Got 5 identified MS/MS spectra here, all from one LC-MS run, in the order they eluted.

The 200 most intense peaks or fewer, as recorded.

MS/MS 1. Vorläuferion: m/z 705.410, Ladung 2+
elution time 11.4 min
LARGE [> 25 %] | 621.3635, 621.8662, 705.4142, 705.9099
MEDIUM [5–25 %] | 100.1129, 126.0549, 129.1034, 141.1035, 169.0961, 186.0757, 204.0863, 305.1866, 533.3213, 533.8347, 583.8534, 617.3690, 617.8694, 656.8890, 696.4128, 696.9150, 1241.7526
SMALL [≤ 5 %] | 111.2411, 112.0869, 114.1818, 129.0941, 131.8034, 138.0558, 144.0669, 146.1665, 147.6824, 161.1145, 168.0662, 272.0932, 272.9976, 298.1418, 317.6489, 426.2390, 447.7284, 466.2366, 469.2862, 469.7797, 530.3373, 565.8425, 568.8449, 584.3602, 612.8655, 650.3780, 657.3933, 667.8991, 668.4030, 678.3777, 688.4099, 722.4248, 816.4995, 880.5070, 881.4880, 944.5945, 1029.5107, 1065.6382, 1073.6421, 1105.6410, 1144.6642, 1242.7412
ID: PAPAEKKSAPKKTG (very high)
Molecular formula: C62H108N18O19 | Monoisotopic mass: 1408.8038 Da | Species: Diaphorina citri | Order taken from the database: S8-A9, P10-K11
Labelled peaks:
| m/z | ion |
|---|---|
| 705.4142 | precursor²⁺ |
| 705.9099 | precursor²⁺ M+1 |
| 621.3635 | y12²⁺ |
| 621.8662 | y12²⁺ M+1 |
| 617.3690 | b12²⁺ |
| 617.8694 | b12²⁺ M+1 |
| 169.0961 | b2 |
| 305.1866 | y3 |
| 696.4128 | precursor-H2O²⁺ |
| 141.1035 | a2 |
| 656.8890 | y13²⁺ |
| 696.9150 | precursor-H2O²⁺ M+1 |
| 1241.7526 | y12 |
| 657.3933 | y13²⁺ M+1 |
| 667.8991 | b13²⁺ |
| 530.3373 | y5 |
| 880.5070 | b9 |
| 816.4995 | y8 |
| 298.1418 | internal PAE |
| 1144.6642 | y11 |
| 944.5945 | y9 |
| 1105.6410 | b11 |
| 466.2366 | b5 |
| 722.4248 | b7 |
| 612.8655 | y12-NH3²⁺ |
| 1073.6421 | y10 |
| 688.4099 | y7 |
| 426.2390 | internal PAEK |
| 668.4030 | b13²⁺ M+1 |

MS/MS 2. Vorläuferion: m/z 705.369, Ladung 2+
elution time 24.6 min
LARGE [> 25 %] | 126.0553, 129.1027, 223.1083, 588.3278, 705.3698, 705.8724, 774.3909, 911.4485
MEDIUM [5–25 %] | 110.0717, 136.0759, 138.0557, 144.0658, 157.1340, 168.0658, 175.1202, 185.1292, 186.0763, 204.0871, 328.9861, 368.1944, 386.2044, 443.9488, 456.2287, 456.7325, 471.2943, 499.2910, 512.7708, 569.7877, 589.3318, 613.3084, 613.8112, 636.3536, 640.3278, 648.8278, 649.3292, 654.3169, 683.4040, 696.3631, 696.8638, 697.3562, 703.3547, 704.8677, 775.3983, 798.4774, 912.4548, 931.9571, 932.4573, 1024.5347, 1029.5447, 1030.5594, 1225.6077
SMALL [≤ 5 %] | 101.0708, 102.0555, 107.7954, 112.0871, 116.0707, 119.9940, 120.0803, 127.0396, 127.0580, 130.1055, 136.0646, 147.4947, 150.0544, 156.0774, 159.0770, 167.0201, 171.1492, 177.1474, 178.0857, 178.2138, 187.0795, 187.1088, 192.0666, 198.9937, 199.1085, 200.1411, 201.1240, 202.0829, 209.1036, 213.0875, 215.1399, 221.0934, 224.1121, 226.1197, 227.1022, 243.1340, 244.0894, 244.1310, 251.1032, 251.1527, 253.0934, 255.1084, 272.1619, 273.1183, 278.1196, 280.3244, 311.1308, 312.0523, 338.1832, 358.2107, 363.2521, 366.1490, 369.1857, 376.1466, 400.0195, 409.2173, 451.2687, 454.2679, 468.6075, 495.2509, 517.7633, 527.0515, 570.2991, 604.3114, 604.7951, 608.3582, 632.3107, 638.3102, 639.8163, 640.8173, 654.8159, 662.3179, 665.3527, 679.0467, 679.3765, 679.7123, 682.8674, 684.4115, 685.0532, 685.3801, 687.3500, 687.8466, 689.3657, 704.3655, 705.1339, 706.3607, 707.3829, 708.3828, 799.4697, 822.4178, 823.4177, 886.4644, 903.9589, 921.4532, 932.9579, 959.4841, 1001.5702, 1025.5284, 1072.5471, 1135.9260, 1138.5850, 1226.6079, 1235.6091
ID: IASNIHADHLYR (very high)
Molecular formula: C62H96N20O18 | Monoisotopic mass: 1408.7211 Da | Species: Diaphorina citri | Order taken from the database: none
Labelled peaks:
| m/z | ion |
|---|---|
| 705.3698 | precursor²⁺ |
| 705.8724 | precursor²⁺ M+1 |
| 911.4485 | y7 |
| 774.3909 | y6 |
| 588.3278 | y4 |
| 613.3084 | y10²⁺ |
| 912.4548 | y7 M+1 |
| 456.2287 | y7²⁺ |
| 648.8278 | y11²⁺ |
| 386.2044 | b4 |
| 696.8638 | precursor-NH3²⁺ |
| 110.0717 | H immonium |
| 613.8112 | y10²⁺ M+1 |
| 185.1292 | b2 |
| 703.3547 | y5 |
| 136.0759 | Y immonium |
| 175.1202 | y1 |
| 649.3292 | y11²⁺ M+1 |
| 1024.5347 | y8 |
| 696.3631 | precursor-H2O²⁺ |
| 569.7877 | y9²⁺ |
| 775.3983 | y6 M+1 |
| 1225.6077 | y10 |
| 636.3536 | b6 |
| 512.7708 | y8²⁺ |
| 456.7325 | y7²⁺ M+1 |
| 368.1944 | b4-H2O |
| 157.1340 | a2 |
| 589.3318 | y4 M+1 |
| 499.2910 | b5 |
| 471.2943 | a5 |
| 338.1832 | y2 |
| 202.0829 | internal SN |
| 822.4178 | b8 |
| 273.1183 | internal ASN |
| 1138.5850 | y9 |
| 112.0871 | R-NH3 immonium |
| 1072.5471 | b10 |
| 451.2687 | y3 |
| 272.1619 | b3 |
| 639.8163 | y11-H2O²⁺ |
| 358.2107 | a4 |
| 823.4177 | b8 M+1 |
| 604.3114 | y10-H2O²⁺ |
| 1226.6079 | y10 M+1 |
| 1235.6091 | b11 |
| 604.7951 | y10-NH3²⁺ |
| 707.3829 | b7 |
| 255.1084 | internal ASN-H2O |
| 253.0934 | internal DH |
| 959.4841 | b9 |
| 689.3657 | b7-H2O |
| 209.1036 | internal HA |
| 159.0770 | internal AS |
| 251.1527 | internal IH |

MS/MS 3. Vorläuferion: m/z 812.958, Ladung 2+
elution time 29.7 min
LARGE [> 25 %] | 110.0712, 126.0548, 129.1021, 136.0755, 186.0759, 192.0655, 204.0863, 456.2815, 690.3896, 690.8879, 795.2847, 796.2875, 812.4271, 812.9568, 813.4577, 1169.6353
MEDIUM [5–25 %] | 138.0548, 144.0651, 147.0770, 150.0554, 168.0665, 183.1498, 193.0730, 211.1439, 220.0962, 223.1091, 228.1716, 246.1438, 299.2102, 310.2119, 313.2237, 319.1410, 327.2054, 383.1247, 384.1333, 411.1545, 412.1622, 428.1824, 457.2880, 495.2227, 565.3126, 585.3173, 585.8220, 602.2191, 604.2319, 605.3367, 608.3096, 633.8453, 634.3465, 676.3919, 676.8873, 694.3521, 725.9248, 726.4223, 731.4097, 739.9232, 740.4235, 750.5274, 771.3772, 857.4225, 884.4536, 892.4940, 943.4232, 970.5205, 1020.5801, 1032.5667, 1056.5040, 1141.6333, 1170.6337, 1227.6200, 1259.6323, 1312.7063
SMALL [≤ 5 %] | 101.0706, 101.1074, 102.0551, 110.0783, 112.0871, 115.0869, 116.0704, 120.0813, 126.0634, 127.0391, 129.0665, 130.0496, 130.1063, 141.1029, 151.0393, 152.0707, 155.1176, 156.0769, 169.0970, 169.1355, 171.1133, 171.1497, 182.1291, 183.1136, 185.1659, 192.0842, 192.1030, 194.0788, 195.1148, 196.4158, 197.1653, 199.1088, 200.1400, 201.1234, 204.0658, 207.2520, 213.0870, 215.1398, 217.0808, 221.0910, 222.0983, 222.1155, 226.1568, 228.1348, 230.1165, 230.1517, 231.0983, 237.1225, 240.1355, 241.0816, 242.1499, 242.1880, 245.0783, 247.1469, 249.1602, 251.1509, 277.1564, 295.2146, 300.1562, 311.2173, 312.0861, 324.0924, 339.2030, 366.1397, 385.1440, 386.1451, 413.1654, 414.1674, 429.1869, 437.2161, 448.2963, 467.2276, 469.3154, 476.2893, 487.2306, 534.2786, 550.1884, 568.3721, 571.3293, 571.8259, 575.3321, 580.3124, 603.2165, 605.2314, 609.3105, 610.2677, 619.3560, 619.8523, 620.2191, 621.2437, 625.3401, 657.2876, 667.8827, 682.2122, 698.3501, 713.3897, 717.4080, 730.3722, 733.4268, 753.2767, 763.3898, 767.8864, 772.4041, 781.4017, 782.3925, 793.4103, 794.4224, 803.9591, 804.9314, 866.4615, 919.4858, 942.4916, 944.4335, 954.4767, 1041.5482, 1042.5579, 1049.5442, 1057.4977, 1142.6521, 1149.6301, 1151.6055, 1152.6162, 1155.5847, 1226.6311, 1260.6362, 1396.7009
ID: KALYEKGELHPLVQ (very high)
Molecular formula: C75H121N19O21 | Monoisotopic mass: 1623.8984 Da | Species: Diaphorina citri | Order taken from the database: K1-A2, G7-E8
Labelled peaks:
| m/z | ion |
|---|---|
| 813.4577 | precursor²⁺ M+1 |
| 812.9568 | precursor²⁺ |
| 456.2815 | y4 |
| 136.0755 | Y immonium |
| 1169.6353 | b10 |
| 690.3896 | b12²⁺ |
| 690.8879 | b12²⁺ M+1 |
| 110.0712 | H immonium |
| 739.9232 | b13²⁺ |
| 246.1438 | y2 |
| 310.2119 | internal PLV |
| 740.4235 | b13²⁺ M+1 |
| 585.3173 | b10²⁺ |
| 633.8453 | b11²⁺ |
| 1170.6337 | b10 M+1 |
| 585.8220 | b10²⁺ M+1 |
| 313.2237 | b3 |
| 892.4940 | y8 |
| 147.0770 | y1 |
| 1141.6333 | a10 |
| 457.2880 | y4 M+1 |
| 605.3367 | b5 |
| 634.3465 | b11²⁺ M+1 |
| 1032.5667 | b9 |
| 1020.5801 | y9 |
| 1312.7063 | y11 |
| 731.4097 | b13-NH3²⁺ |
| 476.2893 | b4 |
| 295.2146 | b3-H2O |
| 200.1400 | b2 |
| 228.1348 | y2-H2O |
| 1152.6162 | b10-NH3 |
| 102.0551 | E immonium |
| 437.2161 | internal GELH |
| 733.4268 | b6 |
| 1149.6301 | y10 |
| 1151.6055 | b10-H2O |
| 101.1074 | a1 |
| 803.9591 | precursor-H2O²⁺ |
| 183.1136 | b2-NH3 |
| 919.4858 | b8 |
| 713.3897 | y12²⁺ |
| 448.2963 | a4 |
| 311.2173 | internal PLV M+1 |
| 182.1291 | b2-H2O |
| 625.3401 | b11-NH3²⁺ |
| 247.1469 | y2 M+1 |
| 129.0665 | y1-H2O |
| 300.1562 | internal GEL |
| 101.0706 | Q immonium |
| 130.0496 | y1-NH3 |

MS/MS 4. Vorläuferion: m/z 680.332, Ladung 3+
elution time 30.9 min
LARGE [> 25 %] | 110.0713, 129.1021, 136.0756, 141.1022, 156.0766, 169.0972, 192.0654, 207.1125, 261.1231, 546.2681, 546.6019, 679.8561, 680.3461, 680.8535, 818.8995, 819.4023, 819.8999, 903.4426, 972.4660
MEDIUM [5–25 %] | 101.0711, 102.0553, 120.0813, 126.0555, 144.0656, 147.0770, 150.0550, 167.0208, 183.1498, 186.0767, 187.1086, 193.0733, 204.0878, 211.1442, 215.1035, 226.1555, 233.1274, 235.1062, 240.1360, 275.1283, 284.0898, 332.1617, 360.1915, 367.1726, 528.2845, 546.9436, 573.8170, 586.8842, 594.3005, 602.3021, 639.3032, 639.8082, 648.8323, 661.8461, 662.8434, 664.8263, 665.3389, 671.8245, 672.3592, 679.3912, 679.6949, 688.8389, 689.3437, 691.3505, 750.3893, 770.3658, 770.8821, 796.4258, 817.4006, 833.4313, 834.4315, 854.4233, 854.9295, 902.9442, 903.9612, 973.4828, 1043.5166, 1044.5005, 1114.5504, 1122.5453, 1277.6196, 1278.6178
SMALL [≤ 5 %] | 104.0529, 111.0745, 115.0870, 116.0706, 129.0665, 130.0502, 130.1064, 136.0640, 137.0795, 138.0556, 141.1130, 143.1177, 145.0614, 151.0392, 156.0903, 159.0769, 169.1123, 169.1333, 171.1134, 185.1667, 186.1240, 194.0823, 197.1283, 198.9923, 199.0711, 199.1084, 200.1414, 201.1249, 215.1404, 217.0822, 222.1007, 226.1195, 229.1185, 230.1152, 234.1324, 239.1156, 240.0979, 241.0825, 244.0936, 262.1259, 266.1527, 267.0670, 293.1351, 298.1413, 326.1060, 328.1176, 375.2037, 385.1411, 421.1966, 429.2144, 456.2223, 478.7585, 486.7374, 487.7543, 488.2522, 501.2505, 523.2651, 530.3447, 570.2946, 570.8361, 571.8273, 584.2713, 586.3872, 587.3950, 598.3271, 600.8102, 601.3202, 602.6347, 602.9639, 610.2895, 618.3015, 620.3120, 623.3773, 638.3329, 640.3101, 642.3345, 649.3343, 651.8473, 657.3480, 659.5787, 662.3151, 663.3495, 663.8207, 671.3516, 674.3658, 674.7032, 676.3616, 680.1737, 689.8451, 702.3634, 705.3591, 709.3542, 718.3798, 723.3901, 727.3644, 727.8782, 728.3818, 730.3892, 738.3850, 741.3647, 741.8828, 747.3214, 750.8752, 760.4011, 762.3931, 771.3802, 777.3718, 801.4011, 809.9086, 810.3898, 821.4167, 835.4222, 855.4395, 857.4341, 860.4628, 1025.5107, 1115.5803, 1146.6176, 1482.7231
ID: YAPAPYVYAAPKYYGAHH (very high)
Molecular formula: C100H131N23O24 | Monoisotopic mass: 2037.9737 Da | Species: Diaphorina citri | Order taken from the database: Y1-A2, P11-K12, G15-A16
Labelled peaks:
| m/z | ion |
|---|---|
| 136.0756 | Y immonium |
| 818.8995 | y14²⁺ |
| 819.4023 | y14²⁺ M+1 |
| 207.1125 | a2 |
| 156.0766 | y1 |
| 110.0713 | H immonium |
| 972.4660 | y8 |
| 819.8999 | y14²⁺ M+2 |
| 903.4426 | y16²⁺ M+1 |
| 360.1915 | internal PYV |
| 688.8389 | y12²⁺ |
| 235.1062 | b2 |
| 689.3437 | y12²⁺ M+1 |
| 854.4233 | y15²⁺ |
| 902.9442 | y16²⁺ |
| 770.3658 | y13²⁺ |
| 639.3032 | y11²⁺ |
| 240.1360 | internal APA |
| 1043.5166 | y9 |
| 1114.5504 | y10 |
| 1277.6196 | y11 |
| 854.9295 | y15²⁺ M+1 |
| 1278.6178 | y11 M+1 |
| 528.2845 | internal PAPYV |
| 602.3021 | y16³⁺ |
| 332.1617 | b3 |
| 639.8082 | y11²⁺ M+1 |
| 486.7374 | y8²⁺ |
| 801.4011 | b14-NH3²⁺ |
| 602.9639 | y16³⁺ M+2 |
| 809.9086 | b14²⁺ |
| 810.3898 | y14-NH3²⁺ |
| 747.3214 | y6 |
| 137.0795 | Y immonium M+1 |
| 602.6347 | y16³⁺ M+1 |
| 640.3101 | y11²⁺ M+2 |
| 689.8451 | y12²⁺ M+2 |
| 762.3931 | b7 |
| 429.2144 | internal PAPY |
| 421.1966 | y4 |
| 293.1351 | y2 |
| 111.0745 | H immonium M+1 |
| 638.3329 | b12-NH3²⁺ |

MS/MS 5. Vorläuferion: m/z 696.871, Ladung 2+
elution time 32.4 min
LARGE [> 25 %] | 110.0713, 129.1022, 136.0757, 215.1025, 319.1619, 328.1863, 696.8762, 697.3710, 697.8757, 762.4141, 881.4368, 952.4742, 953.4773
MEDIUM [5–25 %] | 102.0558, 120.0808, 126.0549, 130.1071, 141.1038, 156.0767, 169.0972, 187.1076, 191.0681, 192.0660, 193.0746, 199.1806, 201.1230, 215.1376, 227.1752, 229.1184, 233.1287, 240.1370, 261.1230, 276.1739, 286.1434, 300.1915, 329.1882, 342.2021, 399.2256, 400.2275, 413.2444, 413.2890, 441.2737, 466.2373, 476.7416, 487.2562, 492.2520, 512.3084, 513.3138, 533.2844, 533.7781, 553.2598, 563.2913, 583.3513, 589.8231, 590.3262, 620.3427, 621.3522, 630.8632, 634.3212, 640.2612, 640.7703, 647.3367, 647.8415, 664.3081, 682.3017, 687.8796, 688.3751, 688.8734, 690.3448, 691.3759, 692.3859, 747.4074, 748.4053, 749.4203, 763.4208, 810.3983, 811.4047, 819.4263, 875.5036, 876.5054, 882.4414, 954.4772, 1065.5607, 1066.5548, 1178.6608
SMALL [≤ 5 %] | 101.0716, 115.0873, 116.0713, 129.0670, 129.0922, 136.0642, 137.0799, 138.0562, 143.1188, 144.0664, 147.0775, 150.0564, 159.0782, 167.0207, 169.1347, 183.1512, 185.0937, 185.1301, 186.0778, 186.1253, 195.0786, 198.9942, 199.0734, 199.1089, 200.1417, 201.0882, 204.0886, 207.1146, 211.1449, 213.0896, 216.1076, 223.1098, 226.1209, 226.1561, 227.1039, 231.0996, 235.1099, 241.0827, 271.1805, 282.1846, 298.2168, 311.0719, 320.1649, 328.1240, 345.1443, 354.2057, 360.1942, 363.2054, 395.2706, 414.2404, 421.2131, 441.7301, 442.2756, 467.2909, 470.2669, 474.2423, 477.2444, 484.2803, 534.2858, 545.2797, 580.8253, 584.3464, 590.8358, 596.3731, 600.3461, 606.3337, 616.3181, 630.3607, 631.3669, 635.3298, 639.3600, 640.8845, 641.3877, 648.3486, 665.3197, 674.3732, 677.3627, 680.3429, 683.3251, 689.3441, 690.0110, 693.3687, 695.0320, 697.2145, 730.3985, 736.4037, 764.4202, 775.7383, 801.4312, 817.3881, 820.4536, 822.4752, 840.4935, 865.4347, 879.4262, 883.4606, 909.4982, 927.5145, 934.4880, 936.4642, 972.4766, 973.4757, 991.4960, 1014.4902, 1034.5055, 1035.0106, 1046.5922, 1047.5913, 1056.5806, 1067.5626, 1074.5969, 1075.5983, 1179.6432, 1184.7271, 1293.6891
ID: VDLLAAKESFKGD (very high)
Molecular formula: C62H101N15O21 | Monoisotopic mass: 1391.7296 Da | Species: Diaphorina citri | Order taken from the database: none
Labelled peaks:
| m/z | ion |
|---|---|
| 328.1863 | b3 |
| 696.8762 | precursor²⁺ |
| 952.4742 | y9 |
| 881.4368 | y8 |
| 215.1025 | b2 |
| 953.4773 | y9 M+1 |
| 319.1619 | y3 |
| 589.8231 | y11²⁺ |
| 1065.5607 | y10 |
| 810.3983 | y7 |
| 882.4414 | y8 M+1 |
| 590.3262 | y11²⁺ M+1 |
| 647.3367 | y12²⁺ |
| 533.2844 | y10²⁺ |
| 342.2021 | internal DLL |
| 329.1882 | b3 M+1 |
| 199.1806 | internal LL-CO |
| 682.3017 | y6 |
| 553.2598 | y5 |
| 1066.5548 | y10 M+1 |
| 227.1752 | internal LL |
| 120.0808 | F immonium |
| 954.4772 | y9 M+2 |
| 441.2737 | b4 |
| 647.8415 | y12²⁺ M+1 |
| 512.3084 | b5 |
| 187.1076 | a2 |
| 476.7416 | y9²⁺ |
| 229.1184 | internal DL |
| 811.4047 | y7 M+1 |
| 300.1915 | a3 |
| 201.1230 | internal DL-CO |
| 688.8734 | precursor-H2O²⁺ M+2 |
| 102.0558 | E immonium |
| 1178.6608 | y11 |
| 276.1739 | internal FK |
| 630.8632 | b12²⁺ M+1 |
| 583.3513 | b6 |
| 687.8796 | precursor-H2O²⁺ |
| 688.3751 | precursor-H2O²⁺ M+1 |
| 466.2373 | y4 |
| 191.0681 | y2 |
| 513.3138 | b5 M+1 |
| 664.3081 | y6-H2O |
| 185.1301 | internal LA |
| 840.4935 | b8 |
| 648.3486 | y12²⁺ M+2 |
| 927.5145 | b9 |
| 630.3607 | b12²⁺ |
| 442.2756 | b4 M+1 |
| 1074.5969 | b10 |
| 1056.5806 | b10-H2O |
| 200.1417 | internal AK |
| 207.1146 | internal SF-CO |
| 235.1099 | internal SF |
| 1067.5626 | y10 M+2 |
| 320.1649 | y3 M+1 |
| 477.2444 | y9²⁺ M+1 |
| 909.4982 | b9-H2O |
| 216.1076 | b2 M+1 |
| 1047.5913 | a10 M+1 |
| 631.3669 | b12²⁺ M+2 |
| 363.2054 | internal SFK |
| 580.8253 | y11-H2O²⁺ |
| 1075.5983 | b10 M+1 |
| 1046.5922 | a10 |
| 822.4752 | b8-H2O |
| 186.1253 | internal KG |
| 1293.6891 | y12 |

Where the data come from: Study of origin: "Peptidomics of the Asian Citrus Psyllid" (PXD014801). Sample: Diaphorina citri. The experiment did not involve protease digestion of the sample. The data come from Orbitrap Fusion Lumos.